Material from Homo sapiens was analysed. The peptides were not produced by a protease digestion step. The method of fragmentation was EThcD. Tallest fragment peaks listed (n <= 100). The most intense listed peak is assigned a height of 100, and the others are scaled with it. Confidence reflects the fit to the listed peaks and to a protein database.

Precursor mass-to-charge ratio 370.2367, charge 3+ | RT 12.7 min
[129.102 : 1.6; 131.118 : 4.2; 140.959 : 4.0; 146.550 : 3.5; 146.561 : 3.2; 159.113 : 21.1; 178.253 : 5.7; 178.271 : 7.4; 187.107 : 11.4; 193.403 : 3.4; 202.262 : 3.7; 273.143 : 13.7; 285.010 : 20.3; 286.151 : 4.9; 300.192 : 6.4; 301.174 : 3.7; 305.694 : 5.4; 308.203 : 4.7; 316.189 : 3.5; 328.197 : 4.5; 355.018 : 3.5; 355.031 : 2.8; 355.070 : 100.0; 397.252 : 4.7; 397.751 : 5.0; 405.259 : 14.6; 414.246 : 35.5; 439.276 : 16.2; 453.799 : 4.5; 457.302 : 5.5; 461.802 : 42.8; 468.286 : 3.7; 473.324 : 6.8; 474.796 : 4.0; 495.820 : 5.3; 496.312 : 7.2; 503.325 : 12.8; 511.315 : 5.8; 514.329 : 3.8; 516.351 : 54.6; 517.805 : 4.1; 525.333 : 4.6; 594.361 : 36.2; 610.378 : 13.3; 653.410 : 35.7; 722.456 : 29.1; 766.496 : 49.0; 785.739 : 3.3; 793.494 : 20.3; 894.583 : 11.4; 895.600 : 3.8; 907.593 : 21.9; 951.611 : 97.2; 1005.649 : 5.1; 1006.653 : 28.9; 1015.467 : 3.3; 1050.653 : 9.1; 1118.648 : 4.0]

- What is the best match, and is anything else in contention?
  * SVIAKHLKGR (prob. 99%)

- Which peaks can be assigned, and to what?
  473.324 = y4, 610.378 = y5, 305.694 = y5²⁺, 405.259 = y7²⁺, 461.802 = y8²⁺, 308.203 = y8³⁺, 457.302 = z4, 594.361 = z5, 722.456 = z6, 793.494 = z7, 397.252 = z7²⁺, 453.799 = z8²⁺, 1005.649 = z9, 503.325 = z9²⁺, 187.107 = b2, 300.192 = b3, 516.351 = c5, 653.410 = c6, 766.496 = c7, 894.583 = c8, 951.611 = c9, 1006.653 = z9+H, 159.113 = a2